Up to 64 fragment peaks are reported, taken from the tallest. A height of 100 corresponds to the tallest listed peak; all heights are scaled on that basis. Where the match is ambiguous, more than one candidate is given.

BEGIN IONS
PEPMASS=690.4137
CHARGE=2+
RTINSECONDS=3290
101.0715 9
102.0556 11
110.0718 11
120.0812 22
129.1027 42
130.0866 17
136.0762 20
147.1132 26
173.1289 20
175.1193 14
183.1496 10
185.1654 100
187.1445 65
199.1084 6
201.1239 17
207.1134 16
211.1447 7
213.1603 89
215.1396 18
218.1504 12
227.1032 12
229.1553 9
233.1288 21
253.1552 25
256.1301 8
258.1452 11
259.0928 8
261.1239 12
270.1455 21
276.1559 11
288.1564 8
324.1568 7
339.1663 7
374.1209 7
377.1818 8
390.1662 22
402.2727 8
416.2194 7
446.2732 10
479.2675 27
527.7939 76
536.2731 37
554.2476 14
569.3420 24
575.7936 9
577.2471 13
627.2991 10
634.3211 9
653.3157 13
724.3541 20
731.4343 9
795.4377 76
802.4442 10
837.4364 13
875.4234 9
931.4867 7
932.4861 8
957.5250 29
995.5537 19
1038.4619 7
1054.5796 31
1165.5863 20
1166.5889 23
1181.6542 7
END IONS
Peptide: VLLPPETEVALAK, probability 0.99
Modified residues: none | Monoisotopic mass: 1378.8072 Da | Mass error: +4.1 ppm | Explained intensity: 42% | Cleavages seen: 7 of 12 | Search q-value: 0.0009 | From protein: Microtubule-associated protein (MAP4, A0A3Q2LJQ0) | Neutral mass: 1378.813 Da | Order not shown by the fragments: V1-L2, P5-E6, T7-V9, A10-L11
Peak identities: imm. E (102.0556) | y1-H2O (129.1027) | y1-NH3 (130.0866) | y1 (147.1132) | a2 (185.1654) | y2-NH3 (201.1239) | b2 (213.1603) | y2 (218.1504) | internal-PPE (324.1568) | y4 (402.2727) | y9++ (479.2675) | y10++ (527.7939) | internal-PPETE (554.2476) | internal-PETEVA (627.2991) | internal-PPETEV (653.3157) | y7 (731.4343) | y9 (957.5250) | y10 (1054.5796)

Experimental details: Organism(s): Equus caballus. The sample: material: synovial fluid; extract: ProteoMiner depleted. Digested with trypsin. Spectra from Q Exactive.